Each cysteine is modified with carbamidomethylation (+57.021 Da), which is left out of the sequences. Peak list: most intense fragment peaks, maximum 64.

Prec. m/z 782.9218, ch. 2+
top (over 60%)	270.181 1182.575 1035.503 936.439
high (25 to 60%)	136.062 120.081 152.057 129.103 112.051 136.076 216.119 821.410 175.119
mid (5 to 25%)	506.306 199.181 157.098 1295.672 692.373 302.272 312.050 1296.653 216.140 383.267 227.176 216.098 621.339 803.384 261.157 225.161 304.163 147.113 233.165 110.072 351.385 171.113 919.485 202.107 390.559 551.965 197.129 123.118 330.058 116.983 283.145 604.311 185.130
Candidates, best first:
1. GVLLFVDEADAFLR: 0.99
Theoretical neutral mass: 1563.8297 Da | Intensity explained: 60% | Bonds covered: 10 of 13 | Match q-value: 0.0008 | Protein match: AAA+ ATPase domain-containing protein (Esi_0003_0145, D7FW02) | Protein positions: 423-436 | Species: Ectocarpus siliculosus | Neutral mass: 1563.829 Da | Residues whose order the peaks leave open: G1-V2, A11-L13
Interpreted peaks: 120.081 is F immonium, 129.103 is a2, 157.098 is b2, 175.119 is y1, 199.181 is int LL-28, 227.176 is int LL, 233.165 is int LF-28, 261.157 is int LF, 270.181 is b3, 383.267 is b4, 506.306 is y4, 604.311 is y5-17, 621.339 is y5, 692.373 is y6, 821.410 is y7, 936.439 is y8, 1035.503 is y9, 1182.575 is y10, 1295.672 is y11

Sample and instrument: organism=Ectocarpus siliculosus. Sample conditions: strain: Ec32; material: histones from isolated nuclei; extract: acid-extracted histones, SDS-PAGE gel band, protease digest. The sample was digested using trypsin. MS2 spectra: HCD, acquired on Q Exactive HF-X.